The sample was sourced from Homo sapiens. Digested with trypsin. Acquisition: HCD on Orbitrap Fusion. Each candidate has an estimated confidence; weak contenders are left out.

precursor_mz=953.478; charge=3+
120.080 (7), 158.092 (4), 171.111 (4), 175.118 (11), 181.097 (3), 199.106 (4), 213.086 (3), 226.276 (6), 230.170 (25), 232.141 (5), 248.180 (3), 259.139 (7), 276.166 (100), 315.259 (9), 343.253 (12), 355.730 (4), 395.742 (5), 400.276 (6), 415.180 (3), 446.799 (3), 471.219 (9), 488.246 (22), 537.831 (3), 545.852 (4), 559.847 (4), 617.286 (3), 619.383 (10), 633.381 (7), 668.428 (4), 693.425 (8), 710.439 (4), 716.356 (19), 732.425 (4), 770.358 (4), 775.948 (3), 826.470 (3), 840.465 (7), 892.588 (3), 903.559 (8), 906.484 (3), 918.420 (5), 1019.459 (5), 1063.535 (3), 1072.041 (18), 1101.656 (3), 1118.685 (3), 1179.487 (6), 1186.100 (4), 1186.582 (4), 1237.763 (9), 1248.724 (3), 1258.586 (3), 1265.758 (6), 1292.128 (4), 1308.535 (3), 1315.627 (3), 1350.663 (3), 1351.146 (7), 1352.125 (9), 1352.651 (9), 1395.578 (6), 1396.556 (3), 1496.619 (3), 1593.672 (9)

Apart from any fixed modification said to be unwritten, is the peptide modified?
Yes. What should be reported: a TMT 6/10/11-plex tag on the N-terminus and carbamidomethylation on C15.

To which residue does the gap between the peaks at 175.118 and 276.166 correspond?
Measured gap 101.048 versus residue mass 101.048: a match to threonine (T).

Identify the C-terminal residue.
Arginine, i.e. R.

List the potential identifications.
[TMT6plex]-LGPGRPLPTFPTSEC[Carbamidomethyl]TSDVEPDTR
Probability: 99%
Competing matches: nothing close

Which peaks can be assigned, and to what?
120.080: imm F, 158.092: y1-17, 171.111: int(PT-28), 175.118: y1, 181.097: int(PT-18), 199.106: int(PT), 213.086: int(PD), 230.170: intact tag, 259.139: y2-17, 276.166: y2, 315.259: a1, 343.253: b1, 355.730: b5^2, 395.742: b6-17^2, 400.276: b2, 415.180: int(PTSE), 471.219: y4-17, 488.246: y4, 559.847: b9^2, 617.286: y5, 633.381: b10^2, 693.425: b5-17, 710.439: b5, 716.356: y6, 732.425: b12^2, 775.948: b13^2, 840.465: b14^2, 903.559: b7-17, 918.420: y8, 1019.459: y9, 1063.535: b18-17^2, 1072.041: b18^2, 1101.656: b9-17, 1118.685: b9, 1179.487: y10, 1186.100: b20^2, 1237.763: a10, 1248.724: b10-17, 1258.586: y23^2, 1265.758: b10, 1292.128: b22^2, 1308.535: y11, 1395.578: y12, 1496.619: y13, 1593.672: y14

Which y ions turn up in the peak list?
y1, y2, y4, y5, y6, y8, y9, y10, y11, y12, y13, y14 and y23.

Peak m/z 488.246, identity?
The peak at m/z 488.246 belongs to y4, i.e. the last 4 residues (PDTR), charge 1+.